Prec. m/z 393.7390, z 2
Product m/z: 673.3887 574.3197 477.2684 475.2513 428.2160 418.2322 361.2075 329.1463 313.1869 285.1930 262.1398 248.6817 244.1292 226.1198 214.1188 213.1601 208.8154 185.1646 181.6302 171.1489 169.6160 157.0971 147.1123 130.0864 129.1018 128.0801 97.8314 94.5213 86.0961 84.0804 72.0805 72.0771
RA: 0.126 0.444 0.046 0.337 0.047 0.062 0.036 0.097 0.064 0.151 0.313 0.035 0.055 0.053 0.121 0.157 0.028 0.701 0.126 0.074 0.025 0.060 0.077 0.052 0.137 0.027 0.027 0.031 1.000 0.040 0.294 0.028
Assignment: IVVGGVDK
Assignment confidence: 0.99
Theoretical neutral mass: 785.4647 Da
Precursor neutral mass: 785.463 Da
Order not fixed by the main ion series: none
Fragment ions: immonium V at 72.0805 | immonium K-NH3 at 84.0804 | immonium L/I at 86.0961 | y1-H2O at 129.1018 | y1-NH3 at 130.0864 | y1 at 147.1123 | VG internal at 157.0971 | a2 at 185.1646 | b2 at 213.1601 | VGG internal at 214.1188 | y2-H2O at 244.1292 | y2 at 262.1398 | VVGG internal at 313.1869 | GGVD internal at 329.1463 | y3 at 361.2075 | y4 at 418.2322 | y5 at 475.2513 | y6 at 574.3197 | y7 at 673.3887

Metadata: The sample was taken from Arabidopsis thaliana. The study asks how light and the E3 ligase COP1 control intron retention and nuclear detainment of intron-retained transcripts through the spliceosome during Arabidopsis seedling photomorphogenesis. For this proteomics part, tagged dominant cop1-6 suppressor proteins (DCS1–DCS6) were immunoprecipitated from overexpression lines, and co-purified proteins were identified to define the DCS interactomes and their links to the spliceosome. Recorded for this sample: genotype: DCS2 overexpression (YFP tag); treatment: immunoprecipitation bait DCS2 (YFP tag). Proteolysis was carried out with trypsin. Spectra from Orbitrap Fusion, fragmentation method HCD.